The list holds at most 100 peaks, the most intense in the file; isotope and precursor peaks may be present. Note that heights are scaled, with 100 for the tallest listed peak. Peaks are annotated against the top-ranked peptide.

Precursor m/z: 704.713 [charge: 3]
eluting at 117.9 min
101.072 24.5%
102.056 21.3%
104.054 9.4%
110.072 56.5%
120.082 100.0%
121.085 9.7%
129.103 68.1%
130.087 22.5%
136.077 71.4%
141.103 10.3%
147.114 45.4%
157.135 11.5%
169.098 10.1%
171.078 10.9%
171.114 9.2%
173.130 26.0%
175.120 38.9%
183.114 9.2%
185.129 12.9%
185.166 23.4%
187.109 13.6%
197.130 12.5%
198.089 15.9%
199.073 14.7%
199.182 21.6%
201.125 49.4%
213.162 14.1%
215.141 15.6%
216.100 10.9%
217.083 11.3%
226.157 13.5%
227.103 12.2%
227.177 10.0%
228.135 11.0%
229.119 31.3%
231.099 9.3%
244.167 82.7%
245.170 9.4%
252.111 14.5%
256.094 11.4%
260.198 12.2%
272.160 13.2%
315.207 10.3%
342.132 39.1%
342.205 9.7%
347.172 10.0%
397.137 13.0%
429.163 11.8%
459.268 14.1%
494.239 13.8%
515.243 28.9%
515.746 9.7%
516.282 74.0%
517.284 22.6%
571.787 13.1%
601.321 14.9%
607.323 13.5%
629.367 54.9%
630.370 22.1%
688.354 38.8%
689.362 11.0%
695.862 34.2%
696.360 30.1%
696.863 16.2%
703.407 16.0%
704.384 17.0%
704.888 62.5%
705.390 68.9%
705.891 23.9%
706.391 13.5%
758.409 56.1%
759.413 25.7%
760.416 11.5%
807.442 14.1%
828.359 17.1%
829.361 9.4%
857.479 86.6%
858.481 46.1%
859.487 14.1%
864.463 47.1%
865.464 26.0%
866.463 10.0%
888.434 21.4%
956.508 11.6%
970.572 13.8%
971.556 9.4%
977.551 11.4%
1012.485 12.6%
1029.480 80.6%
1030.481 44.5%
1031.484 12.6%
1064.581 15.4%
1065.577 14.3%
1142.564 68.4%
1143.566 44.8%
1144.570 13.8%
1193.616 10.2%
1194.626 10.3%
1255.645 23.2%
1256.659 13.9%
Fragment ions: y9 at 857.479, y2 at 244.167, b9 at 1029.480, y6 at 516.282, b10 at 1142.564, y1-H2O at 129.103, y8 at 758.409, y7 at 629.367, y9 M+1 at 858.481, y1 at 147.114, b10 M+1 at 1143.566, b9 M+1 at 1030.481, int(PED) at 342.132, b6 at 688.354, b9^2+ at 515.243, y8 M+1 at 759.413, b11 at 1255.645, y6 M+1 at 517.284, y1-NH3 at 130.087, y7 M+1 at 630.370, Imm-E at 102.056, int(GSA-H2O) at 198.089, b5 at 601.321, y9 M+2 at 859.487, b11 M+1 at 1256.659, b10 M+2 at 1144.570, y2-H2O at 226.157, b10^2+ at 571.787, b9 M+2 at 1031.484, int(SPED) at 429.163, y8 M+2 at 760.416, int(IGG) at 228.135, b6 M+1 at 689.362, int(GSA) at 216.100, y3 at 315.207, b9^2+ M+1 at 515.746, int(DLI) at 342.205, y2 M+1 at 245.170
Proposed peptides: {"KITEESPEDLIVEIGGSAPK": "99%"}
Theoretical neutral mass: 2111.0998 Da | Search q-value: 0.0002 | Source protein: Carnitine O-acetyltransferase, mitochondrial (CAT2, Q5AMQ5) | Residues: 359-378 | Measured neutral mass: 2111.117 Da | Order taken from the database: K1-E5, P7-D9, G15-S17

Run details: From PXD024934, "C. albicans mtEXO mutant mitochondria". The material is from Candida albicans. Sample details: material: isolated mitochondria; extract: FASP trypsin digest. Proteolytic enzyme: trypsin. Note that the data were acquired on LTQ Orbitrap Elite with HCD fragmentation.